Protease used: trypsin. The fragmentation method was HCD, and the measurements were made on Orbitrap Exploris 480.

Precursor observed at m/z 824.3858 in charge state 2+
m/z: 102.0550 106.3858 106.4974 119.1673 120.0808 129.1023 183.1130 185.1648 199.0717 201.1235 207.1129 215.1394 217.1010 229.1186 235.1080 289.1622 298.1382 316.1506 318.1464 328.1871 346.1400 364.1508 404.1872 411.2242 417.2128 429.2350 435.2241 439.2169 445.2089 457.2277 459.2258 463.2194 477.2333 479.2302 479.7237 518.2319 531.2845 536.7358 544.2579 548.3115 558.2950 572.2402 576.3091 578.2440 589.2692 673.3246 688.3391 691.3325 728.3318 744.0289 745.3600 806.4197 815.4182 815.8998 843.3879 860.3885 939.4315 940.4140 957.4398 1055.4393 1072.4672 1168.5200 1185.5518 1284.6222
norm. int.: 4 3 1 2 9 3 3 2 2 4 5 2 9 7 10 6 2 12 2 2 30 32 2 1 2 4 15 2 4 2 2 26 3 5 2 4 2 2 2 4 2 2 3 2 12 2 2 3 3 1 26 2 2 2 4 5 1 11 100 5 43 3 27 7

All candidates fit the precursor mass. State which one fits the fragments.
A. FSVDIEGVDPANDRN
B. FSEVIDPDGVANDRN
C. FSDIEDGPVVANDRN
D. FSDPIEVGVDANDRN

Choice B (FSEVIDPDGVANDRN).

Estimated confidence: firm, 99%
Peak labels: 289.1622 -> y(2) +RN | 404.1872 -> y(3) +D | 518.2319 -> y(4) +N | 589.2692 -> y(5) +A | 688.3391 -> y(6) +V | 745.3600 -> y(7) +G | 860.3885 -> y(8) +D | 957.4398 -> y(9) +P | 1072.4672 -> y(10) +D | 536.7358 -> y(10)^2 | 1185.5518 -> y(11) +I | 1284.6222 -> y(12) +V | 235.1080 -> b(2) +FS | 364.1508 -> b(3) +E | 463.2194 -> b(4) +V | 576.3091 -> b(5) +I | 691.3325 -> b(6) +D | 572.2402 -> y(5)-17 | 728.3318 -> y(7)-17 | 939.4315 -> y(9)-18 | 940.4140 -> y(9)-17 | 1055.4393 -> y(10)-17 | 1168.5200 -> y(11)-17 | 346.1400 -> b(3)-18 | 445.2089 -> b(4)-18 | 558.2950 -> b(5)-18 | 673.3246 -> b(6)-18 | 207.1129 -> a(2) | 435.2241 -> a(4) | 548.3115 -> a(5) | 201.1235 -> EV-28 internal | 229.1186 -> EV internal | 298.1382 -> SEV-18 internal | 316.1506 -> SEV internal | 328.1871 -> VID internal | 429.2350 -> SEVI internal | 457.2277 -> EVID internal | 102.0550 -> immonium E | 120.0808 -> immonium F